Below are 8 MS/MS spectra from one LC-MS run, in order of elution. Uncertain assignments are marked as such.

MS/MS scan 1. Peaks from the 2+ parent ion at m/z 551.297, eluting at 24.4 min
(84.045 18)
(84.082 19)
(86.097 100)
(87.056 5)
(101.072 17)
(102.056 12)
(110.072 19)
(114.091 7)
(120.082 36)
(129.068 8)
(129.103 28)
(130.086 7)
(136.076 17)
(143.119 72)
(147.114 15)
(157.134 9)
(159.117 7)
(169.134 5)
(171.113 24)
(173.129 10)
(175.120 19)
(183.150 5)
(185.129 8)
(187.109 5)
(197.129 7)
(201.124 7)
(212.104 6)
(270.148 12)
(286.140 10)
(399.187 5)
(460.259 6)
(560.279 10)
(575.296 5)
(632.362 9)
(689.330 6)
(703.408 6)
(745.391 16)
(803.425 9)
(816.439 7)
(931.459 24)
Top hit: (+27.99)-IQEAGTEVVK (low)
Identified fragments: 84.045 imm. E-H2O; 84.082 imm. K-NH3; 86.097 imm. L/I; 101.072 imm. Q; 102.056 imm. E; 114.091 a1; 129.103 y1-H2O; 130.086 y1-NH3; 147.114 y1; 270.148 b2; 399.187 b3; 632.362 y6; 703.408 y7

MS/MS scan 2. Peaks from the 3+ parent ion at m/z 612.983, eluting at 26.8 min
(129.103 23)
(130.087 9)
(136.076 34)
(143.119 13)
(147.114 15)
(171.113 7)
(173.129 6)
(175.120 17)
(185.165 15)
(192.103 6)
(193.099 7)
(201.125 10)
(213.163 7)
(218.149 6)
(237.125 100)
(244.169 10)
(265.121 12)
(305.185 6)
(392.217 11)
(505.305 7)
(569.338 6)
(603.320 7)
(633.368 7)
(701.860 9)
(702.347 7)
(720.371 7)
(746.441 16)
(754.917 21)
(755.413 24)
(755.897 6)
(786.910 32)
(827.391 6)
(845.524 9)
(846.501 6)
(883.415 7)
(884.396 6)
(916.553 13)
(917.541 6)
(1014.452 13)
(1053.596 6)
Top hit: TYGLM(+15.99)DSHAVLQISSAK (high)
Matched intensity: 77%; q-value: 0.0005; Protein's organism: Homo sapiens; Stretches of unproven order: T1-Y2, G3-L4, M5-S7
Identified fragments: 129.103 y1-H2O; 130.087 y1-NH3; 136.076 imm. Y; 143.119 int. GL-CO; 147.114 y1; 171.113 int. GL; 185.165 int. VL-CO; 201.125 y2-NH3; 213.163 int. VL; 218.149 y2; 237.125 a2; 265.121 b2; 305.185 y3; 392.217 y4; 505.305 y5; 633.368 y6; 701.860 y13++; 746.441 y7; 754.917 y15-CH4SO++; 755.413 y15-CH4SO++ 13C; 786.910 y15++; 845.524 y8; 916.553 y9; 1053.596 y10

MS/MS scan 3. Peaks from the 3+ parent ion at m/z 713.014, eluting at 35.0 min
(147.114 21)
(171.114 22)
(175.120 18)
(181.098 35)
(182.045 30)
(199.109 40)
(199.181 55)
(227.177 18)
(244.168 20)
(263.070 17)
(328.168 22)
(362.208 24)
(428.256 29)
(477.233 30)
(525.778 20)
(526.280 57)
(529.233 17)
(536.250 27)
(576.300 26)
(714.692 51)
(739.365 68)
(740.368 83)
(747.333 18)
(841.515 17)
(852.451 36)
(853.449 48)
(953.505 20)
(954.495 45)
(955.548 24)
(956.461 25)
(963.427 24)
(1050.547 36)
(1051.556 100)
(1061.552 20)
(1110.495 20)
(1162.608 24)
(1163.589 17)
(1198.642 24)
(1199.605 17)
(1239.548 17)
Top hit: IIGTLQNSAEFSEAFH(+57.02)C(+57.02)R (low)
Identified fragments: 175.120 y1; 199.181 a2; 227.177 b2; 529.233 y3; 747.333 y5; 963.427 y7; 1110.495 y8; 1239.548 y9

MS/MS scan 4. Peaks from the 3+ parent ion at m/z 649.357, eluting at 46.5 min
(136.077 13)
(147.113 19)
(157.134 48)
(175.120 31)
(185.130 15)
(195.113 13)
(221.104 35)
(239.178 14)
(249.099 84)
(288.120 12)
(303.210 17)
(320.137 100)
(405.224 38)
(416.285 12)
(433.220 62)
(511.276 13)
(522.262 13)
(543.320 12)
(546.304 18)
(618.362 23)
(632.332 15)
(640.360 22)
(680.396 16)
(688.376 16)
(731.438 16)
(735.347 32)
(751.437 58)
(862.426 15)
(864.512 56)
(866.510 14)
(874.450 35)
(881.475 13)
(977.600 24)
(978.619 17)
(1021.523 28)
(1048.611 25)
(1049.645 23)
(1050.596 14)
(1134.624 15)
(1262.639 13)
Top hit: ALGTEVIQLFPEK(+14.02)GNMGK (very low); else ALGTEVIQLFPE(+14.02)KGNMGK (very low)
Identified fragments (first sequence): 147.113 y1; 157.134 a2; 185.130 b2; 688.376 y12++; 874.450 y8; 881.475 y16++; 1021.523 y9; 1134.624 y10

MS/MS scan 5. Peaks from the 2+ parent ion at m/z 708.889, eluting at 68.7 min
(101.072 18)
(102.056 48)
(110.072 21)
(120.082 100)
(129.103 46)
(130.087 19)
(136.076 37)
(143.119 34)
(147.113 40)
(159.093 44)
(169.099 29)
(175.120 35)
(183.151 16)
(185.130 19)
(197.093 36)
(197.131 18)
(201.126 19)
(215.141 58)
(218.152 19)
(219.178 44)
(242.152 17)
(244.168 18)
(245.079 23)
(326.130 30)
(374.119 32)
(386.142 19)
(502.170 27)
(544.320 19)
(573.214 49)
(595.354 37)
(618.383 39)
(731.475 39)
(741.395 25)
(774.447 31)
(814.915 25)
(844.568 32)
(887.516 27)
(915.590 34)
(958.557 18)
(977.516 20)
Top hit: (+27.99)-TDEQALLSSILAK (fairly high)
Matched intensity: 36%; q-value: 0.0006; Protein's organism: Homo sapiens; Stretches of unproven order: T1-D2, S8-L11
Identified fragments: 101.072 imm. Q; 102.056 a1; 129.103 y1-H2O; 130.087 y1-NH3; 147.113 y1; 201.126 y2-NH3; 218.152 y2; 245.079 b2; 374.119 b3; 502.170 b4; 573.214 b5; 618.383 y6; 731.475 y7; 915.590 y9

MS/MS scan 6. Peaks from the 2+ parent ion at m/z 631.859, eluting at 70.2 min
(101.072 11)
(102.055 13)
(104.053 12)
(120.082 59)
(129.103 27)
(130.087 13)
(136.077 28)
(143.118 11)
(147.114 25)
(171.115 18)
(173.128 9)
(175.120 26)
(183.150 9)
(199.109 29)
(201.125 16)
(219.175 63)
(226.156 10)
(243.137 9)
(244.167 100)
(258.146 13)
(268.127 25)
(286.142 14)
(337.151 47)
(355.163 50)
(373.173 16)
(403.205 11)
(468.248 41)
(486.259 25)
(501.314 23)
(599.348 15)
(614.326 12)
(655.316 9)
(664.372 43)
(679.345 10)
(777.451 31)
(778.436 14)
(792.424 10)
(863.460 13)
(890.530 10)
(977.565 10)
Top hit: (+27.99)-GLSSLLYGSIPK (fairly high)
Matched intensity: 57%; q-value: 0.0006; Protein's organism: Homo sapiens; Stretches of unproven order: G1-L2, Y7-I10
Identified fragments: 129.103 y1-H2O; 130.087 y1-NH3; 136.077 imm. Y; 147.114 y1; 171.115 a2; 173.128 int. LS-CO; 199.109 b2; 201.125 int. LS; 226.156 y2-H2O; 244.167 y2; 258.146 a3; 286.142 b3; 355.163 b4-H2O; 373.173 b4; 468.248 b5-H2O; 486.259 b5; 599.348 b6; 664.372 y6; 777.451 y7; 977.565 y9

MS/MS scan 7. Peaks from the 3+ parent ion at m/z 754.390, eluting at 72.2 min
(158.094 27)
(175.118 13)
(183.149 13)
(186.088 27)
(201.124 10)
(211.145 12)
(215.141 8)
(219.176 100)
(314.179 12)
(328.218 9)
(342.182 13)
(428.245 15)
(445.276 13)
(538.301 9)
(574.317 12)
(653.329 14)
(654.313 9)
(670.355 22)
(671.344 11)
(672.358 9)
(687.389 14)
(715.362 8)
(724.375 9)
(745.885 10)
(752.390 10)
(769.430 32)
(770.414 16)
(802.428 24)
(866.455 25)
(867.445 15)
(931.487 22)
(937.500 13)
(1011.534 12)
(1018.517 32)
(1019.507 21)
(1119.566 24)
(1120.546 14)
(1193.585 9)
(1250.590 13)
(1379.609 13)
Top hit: (+57.02)-GAGVTLNVLEMTSEDLENALK (medium)
Identified fragments: 158.094 a2; 186.088 b2; 201.124 int. VT; 215.141 int. TL; 342.182 b4; 428.245 y4-NH3; 445.276 y4; 538.301 b6-H2O; 574.317 y5; 653.329 b7-NH3; 670.355 b7; 752.390 b8-NH3; 769.430 b8; 802.428 y7; 931.487 y8; 1011.534 b10; 1018.517 y9; 1119.566 y10; 1250.590 y11; 1379.609 y12

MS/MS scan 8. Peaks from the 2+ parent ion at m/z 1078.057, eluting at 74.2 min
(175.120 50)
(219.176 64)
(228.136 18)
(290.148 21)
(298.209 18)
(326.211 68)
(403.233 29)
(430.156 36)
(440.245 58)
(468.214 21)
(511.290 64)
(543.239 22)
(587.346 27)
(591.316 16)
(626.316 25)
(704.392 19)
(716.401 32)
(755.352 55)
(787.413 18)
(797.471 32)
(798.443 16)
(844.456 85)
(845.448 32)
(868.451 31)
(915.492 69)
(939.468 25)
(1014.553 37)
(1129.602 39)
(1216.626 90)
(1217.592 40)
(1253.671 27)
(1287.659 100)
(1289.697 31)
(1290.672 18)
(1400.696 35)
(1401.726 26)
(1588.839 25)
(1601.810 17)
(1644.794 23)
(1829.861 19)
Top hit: (+27.99)-ALINADELASDVAGAEALLDR (fairly high)
Matched intensity: 69%; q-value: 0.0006; Protein's organism: Homo sapiens; Stretches of unproven order: A1-I3, G14-A15, A17-L18
Identified fragments: 175.120 y1; 228.136 int. IN; 290.148 y2; 298.209 a3; 326.211 b3; 403.233 y3; 430.156 int. NADE; 440.245 b4; 511.290 b5; 587.346 y5; 626.316 b6; 716.401 y6; 755.352 b7; 844.456 y8; 868.451 b8; 915.492 y9; 939.468 b9; 1014.553 y10; 1129.602 y11; 1216.626 y12; 1287.659 y13; 1644.794 y16; 1829.861 y18

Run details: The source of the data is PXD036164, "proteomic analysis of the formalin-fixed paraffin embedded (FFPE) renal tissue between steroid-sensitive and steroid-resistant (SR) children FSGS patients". In terms of species, the sample is from Homo sapiens. Pediatric focal segmental glomerulosclerosis patients were compared by steroid response to find proteins and pathways linked to steroid resistance. Formalin-fixed paraffin-embedded renal biopsies from steroid-sensitive and steroid-resistant patients were profiled by label-free LC-MS/MS proteomics. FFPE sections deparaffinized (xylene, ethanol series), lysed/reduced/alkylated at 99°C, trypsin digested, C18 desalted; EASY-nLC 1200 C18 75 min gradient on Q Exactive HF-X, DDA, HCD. Proteolysis was carried out with trypsin. MS/MS fragmentation: HCD.